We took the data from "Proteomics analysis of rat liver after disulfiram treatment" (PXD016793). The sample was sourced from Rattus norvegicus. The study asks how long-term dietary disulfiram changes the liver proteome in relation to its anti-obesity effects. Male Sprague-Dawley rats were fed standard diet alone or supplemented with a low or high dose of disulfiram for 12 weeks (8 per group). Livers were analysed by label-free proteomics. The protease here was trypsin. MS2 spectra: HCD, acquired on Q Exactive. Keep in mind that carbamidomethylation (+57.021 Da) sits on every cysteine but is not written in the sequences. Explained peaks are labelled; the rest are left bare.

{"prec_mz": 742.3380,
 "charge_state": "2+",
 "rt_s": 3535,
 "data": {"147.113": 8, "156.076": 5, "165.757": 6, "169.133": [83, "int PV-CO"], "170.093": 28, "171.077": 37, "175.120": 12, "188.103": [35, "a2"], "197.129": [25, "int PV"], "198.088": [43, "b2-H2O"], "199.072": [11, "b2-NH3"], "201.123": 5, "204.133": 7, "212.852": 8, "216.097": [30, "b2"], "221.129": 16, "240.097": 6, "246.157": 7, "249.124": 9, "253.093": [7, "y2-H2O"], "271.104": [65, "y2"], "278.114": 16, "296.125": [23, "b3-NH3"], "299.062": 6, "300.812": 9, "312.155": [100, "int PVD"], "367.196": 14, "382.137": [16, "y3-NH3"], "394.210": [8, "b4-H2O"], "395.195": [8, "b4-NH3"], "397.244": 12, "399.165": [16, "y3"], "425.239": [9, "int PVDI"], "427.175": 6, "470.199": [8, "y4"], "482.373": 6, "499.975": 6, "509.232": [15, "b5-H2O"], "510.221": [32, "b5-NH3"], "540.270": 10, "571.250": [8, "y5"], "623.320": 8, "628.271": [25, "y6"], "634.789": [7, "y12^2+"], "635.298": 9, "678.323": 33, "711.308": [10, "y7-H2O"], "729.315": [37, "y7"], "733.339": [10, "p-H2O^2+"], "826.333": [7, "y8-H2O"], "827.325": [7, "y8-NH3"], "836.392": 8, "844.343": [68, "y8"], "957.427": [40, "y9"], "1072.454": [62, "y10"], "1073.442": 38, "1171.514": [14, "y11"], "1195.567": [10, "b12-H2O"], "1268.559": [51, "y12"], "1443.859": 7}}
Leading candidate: QSPVDIDTGTAQHD, 99%
PTMs: none | Chemical formula: C60H94N18O26 | Calculated monoisotopic mass: 1482.6587 Da | Precursor error: +1.9 ppm | Explained intensity: 72% | Cleavages seen: 11 of 13 | From protein: Carbonic anhydrase 2 (Ca2, P27139) | Residues: 28-41 | Protein's organism: Rattus norvegicus | Neutral mass: 1482.661 Da | Order taken from the database: Q1-S2, H13-D14